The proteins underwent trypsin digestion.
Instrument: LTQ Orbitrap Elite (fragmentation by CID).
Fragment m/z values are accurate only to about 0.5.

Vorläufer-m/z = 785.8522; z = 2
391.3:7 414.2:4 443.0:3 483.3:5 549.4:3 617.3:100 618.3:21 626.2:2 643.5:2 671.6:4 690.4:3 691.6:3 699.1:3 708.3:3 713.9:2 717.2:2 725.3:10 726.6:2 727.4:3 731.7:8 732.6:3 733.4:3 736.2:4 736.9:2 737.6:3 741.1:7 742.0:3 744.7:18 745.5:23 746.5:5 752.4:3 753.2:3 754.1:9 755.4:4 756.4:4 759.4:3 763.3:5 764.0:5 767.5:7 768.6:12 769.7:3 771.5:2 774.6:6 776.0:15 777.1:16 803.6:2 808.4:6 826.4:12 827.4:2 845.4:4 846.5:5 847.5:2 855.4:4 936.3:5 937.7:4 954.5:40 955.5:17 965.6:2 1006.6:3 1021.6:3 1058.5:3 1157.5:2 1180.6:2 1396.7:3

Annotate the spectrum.
391.3 y_3, 617.3 y_5, 745.5 y_6, 846.5 y_7, 1006.6 y_8, 1157.5 y_9, 414.2 b_4, 725.3 b_6, 826.4 b_7, 954.5 b_8, 1180.6 b_10, 727.4 y_6-18, 708.3 b_6-17, 808.4 b_7-18, 777.1 precursor-18^2+, 618.3 y_5 M+1, 746.5 y_6 M+1, 827.4 b_7 M+1, 847.5 y_7 M+1, 955.5 b_8 M+1

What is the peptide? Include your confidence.
VGTRC[Trioxidation]C[Carbamidomethyl]TKPESER
Estimated probability: 90%

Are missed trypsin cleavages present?
Missed cleavages: 1; C-terminal to R4.